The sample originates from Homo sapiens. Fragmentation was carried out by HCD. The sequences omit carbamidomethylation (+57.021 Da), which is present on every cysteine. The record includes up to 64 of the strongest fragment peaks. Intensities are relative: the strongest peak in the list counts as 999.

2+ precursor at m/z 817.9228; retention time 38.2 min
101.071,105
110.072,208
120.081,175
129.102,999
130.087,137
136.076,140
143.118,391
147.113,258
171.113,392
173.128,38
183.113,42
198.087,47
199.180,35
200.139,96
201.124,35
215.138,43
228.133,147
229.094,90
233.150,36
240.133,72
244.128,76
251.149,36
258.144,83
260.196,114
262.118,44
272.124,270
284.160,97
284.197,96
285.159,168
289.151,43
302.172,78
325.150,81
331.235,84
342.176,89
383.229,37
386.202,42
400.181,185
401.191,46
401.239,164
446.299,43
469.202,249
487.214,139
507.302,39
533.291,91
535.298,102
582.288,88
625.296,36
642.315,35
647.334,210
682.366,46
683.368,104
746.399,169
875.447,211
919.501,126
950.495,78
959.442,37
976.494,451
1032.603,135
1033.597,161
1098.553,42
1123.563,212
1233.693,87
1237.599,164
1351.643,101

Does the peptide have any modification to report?
No modification to report.

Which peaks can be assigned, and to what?
147.113 y1 +K | 260.196 y2 +L | 331.235 y3 +A | 533.291 y5 +SD | 647.334 y6 +N | 746.399 y7 +V | 875.447 y8 +E | 976.494 y9 +T | 1123.563 y10 +F | 1237.599 y11 +N | 1351.643 y12 +N | 171.113 b2 +AV | 284.197 b3 +L | 129.102 y1-H2O | 130.087 y1-NH3 | 143.118 a2 | 342.176 int LNN | 120.081 imm F

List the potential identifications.
AVLNNFTEVNSDALK
Assignment confidence: 0.99

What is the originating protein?
Anoctamin-10 (ANO10, Q9NW15), residues 522 to 536.

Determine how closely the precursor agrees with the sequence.
By calculation the m/z is 817.9229, which means an error of -0.1 ppm.

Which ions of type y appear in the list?
y1, y2, y3, y5, y6, y7, y8, y9, y10, y11 and y12.

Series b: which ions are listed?
b2 and b3.